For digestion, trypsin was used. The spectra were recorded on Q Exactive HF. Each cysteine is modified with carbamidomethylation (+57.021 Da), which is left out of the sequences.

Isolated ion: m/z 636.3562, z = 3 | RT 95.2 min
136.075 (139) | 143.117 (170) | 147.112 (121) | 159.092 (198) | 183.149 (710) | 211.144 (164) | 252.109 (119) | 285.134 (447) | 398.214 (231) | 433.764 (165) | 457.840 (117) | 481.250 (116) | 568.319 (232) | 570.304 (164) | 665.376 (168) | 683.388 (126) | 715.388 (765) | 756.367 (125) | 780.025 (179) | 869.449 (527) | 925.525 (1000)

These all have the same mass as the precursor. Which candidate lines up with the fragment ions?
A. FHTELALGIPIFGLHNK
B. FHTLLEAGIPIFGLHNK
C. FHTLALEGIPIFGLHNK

Option: C; peptide: FHTLALEGIPIFGLHNK. Count of matched b and y ions: 7 for A, 7 for B and 9 for C.

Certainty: very high, 99%
Fragment ions:
147.112: y1
398.214: y3
568.319: y5
715.388: y6
925.525: y8
285.134: b2
570.304: b5
683.388: b6
869.449: b8
481.250: b4-H2O
665.376: b6-H2O
183.149: IP-CO internal
211.144: IP internal
252.109: HN internal